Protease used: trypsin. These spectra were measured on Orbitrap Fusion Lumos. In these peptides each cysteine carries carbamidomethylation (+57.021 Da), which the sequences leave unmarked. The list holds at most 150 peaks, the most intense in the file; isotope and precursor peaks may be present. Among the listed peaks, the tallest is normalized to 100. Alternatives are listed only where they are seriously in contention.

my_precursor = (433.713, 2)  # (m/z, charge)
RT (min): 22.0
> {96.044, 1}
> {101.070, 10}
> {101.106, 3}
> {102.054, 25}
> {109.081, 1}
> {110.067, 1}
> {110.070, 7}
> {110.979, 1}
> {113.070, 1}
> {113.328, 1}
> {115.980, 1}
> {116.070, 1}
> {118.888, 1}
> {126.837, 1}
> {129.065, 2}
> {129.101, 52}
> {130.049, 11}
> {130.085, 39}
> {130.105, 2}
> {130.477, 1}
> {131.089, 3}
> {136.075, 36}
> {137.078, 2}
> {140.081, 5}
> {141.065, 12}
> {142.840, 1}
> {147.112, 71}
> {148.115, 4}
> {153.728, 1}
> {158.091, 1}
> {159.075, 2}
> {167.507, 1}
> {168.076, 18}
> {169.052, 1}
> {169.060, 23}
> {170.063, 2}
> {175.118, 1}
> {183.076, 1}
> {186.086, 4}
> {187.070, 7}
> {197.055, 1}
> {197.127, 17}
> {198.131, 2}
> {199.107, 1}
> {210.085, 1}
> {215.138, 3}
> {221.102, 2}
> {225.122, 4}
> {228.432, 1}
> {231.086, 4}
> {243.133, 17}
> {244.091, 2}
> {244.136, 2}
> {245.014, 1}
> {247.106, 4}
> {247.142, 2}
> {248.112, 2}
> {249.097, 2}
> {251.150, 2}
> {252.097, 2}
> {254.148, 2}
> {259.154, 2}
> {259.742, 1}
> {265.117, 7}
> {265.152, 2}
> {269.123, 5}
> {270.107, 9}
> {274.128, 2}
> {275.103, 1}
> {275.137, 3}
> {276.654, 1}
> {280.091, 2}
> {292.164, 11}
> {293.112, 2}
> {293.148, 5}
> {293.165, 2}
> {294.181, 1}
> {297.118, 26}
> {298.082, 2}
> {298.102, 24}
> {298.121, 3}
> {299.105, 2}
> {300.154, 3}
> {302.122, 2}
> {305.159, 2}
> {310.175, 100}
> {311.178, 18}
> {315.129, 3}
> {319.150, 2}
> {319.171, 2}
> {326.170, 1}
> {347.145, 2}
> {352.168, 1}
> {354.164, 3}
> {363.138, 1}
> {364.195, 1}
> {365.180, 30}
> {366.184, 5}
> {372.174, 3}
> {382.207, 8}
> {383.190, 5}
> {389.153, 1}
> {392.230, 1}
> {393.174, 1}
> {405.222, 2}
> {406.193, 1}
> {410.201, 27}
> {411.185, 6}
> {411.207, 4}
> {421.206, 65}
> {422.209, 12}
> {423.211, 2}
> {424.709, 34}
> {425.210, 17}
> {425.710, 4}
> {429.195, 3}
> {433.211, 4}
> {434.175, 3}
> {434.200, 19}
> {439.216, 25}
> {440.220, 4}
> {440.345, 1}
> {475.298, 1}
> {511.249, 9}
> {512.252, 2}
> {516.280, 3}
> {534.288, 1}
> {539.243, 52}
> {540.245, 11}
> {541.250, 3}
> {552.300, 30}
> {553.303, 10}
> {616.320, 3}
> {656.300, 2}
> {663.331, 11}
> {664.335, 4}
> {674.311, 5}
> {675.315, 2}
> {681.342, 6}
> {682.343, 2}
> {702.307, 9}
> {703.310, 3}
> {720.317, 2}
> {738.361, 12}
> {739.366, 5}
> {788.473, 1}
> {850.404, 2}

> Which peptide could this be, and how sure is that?
QGELEYK (0.99)

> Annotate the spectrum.
101.070 (a1) | 101.106 (imm. K) | 102.054 (imm. E) | 129.101 (y1-H2O) | 130.085 (y1-NH3) | 130.105 (y1-H2O 13C) | 131.089 (y1-NH3 13C) | 136.075 (imm. Y) | 137.078 (imm. Y 13C) | 147.112 (y1) | 148.115 (y1 13C) | 158.091 (a2) | 159.075 (GE-CO internal) | 168.076 (b2-H2O) | 169.060 (b2-NH3) | 170.063 (b2-NH3 13C) | 186.086 (b2) | 187.070 (GE internal) | 215.138 (EL-CO internal) | 225.122 (EL-H2O internal) | 243.133 (EL internal) | 244.136 (EL internal 13C) | 265.117 (EY-CO internal) | 275.103 (EY-H2O internal) | 276.654 (y4++) | 292.164 (y2-H2O) | 293.112 (EY internal) | 293.148 (y2-NH3) | 293.165 (y2-H2O 13C) | 297.118 (b3-H2O) | 298.102 (b3-NH3) | 298.121 (b3-H2O 13C) | 299.105 (b3-NH3 13C) | 300.154 (GEL internal) | 310.175 (y2) | 311.178 (y2 13C) | 315.129 (b3) | 354.164 (ELE-H2O internal) | 372.174 (ELE internal) | 406.193 (LEY internal) | 410.201 (b4-H2O) | 411.185 (b4-NH3) | 411.207 (b4-H2O 13C) | 421.206 (y3-H2O) | 422.209 (y3-H2O 13C) | 423.211 (y3-H2O 13C2) | 424.709 (precursor-H2O++) | 425.210 (precursor-H2O++ 13C) | 425.710 (precursor-H2O++ 13C2) | 429.195 (GELE internal) | 439.216 (y3) | 440.220 (y3 13C) | 534.288 (y4-H2O) | 539.243 (b5-H2O) | 540.245 (b5-H2O 13C) | 541.250 (b5-H2O 13C2) | 552.300 (y4) | 553.303 (y4 13C) | 663.331 (y5-H2O) | 664.335 (y5-H2O 13C) | 681.342 (y5) | 682.343 (y5 13C) | 702.307 (b6-H2O) | 703.310 (b6-H2O 13C) | 720.317 (b6) | 738.361 (y6) | 739.366 (y6 13C)

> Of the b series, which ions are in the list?
b2, b3 and b6.

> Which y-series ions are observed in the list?
y1, y2, y3, y4, y5 and y6.

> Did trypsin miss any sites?
It has none.